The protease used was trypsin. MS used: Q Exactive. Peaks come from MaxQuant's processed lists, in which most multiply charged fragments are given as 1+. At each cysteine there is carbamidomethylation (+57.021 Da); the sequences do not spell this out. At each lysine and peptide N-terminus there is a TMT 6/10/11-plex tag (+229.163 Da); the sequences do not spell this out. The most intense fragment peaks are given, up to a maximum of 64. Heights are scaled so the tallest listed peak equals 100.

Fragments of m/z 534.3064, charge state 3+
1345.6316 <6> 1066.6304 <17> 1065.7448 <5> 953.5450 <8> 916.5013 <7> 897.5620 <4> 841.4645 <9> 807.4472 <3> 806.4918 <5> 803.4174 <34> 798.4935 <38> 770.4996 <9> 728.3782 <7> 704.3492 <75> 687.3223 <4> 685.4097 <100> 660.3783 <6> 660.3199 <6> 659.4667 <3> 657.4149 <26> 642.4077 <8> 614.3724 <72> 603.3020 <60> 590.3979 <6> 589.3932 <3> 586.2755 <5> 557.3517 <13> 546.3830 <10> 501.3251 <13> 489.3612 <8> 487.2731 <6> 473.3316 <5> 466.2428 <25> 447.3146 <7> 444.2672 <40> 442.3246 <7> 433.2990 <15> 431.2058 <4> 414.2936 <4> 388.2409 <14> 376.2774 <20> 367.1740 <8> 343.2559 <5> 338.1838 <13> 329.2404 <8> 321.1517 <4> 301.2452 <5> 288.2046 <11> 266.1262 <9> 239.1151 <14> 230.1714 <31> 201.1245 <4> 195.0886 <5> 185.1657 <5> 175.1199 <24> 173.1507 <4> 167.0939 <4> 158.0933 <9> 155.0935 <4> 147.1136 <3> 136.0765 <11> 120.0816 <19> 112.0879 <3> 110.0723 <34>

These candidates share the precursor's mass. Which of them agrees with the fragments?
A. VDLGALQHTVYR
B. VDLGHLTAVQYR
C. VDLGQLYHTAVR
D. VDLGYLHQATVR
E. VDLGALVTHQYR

Answer: E
Matches (b and y ions) = 10 for A, 7 for B, 5 for C, 5 for D and 14 for E.

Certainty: confident
Peaks accounted for: 110.0723 = H immonium; 112.0879 = R-17 immonium; 136.0765 = Y immonium; 158.0933 = y1-17; 175.1199 = y1; 201.1245 = internal VT; 230.1714 = intact tag; 239.1151 = internal TH; 266.1262 = internal HQ; 301.2452 = a1; 329.2404 = b1; 338.1838 = y2; 367.1740 = internal THQ; 444.2672 = b2; 466.2428 = y3; 557.3517 = b3; 586.2755 = y4-17; 603.3020 = y4; 614.3724 = b4; 657.4149 = a5; 685.4097 = b5; 687.3223 = y5-17; 704.3492 = y5; 770.4996 = a6; 798.4935 = b6; 803.4174 = y6; 897.5620 = b7; 916.5013 = y7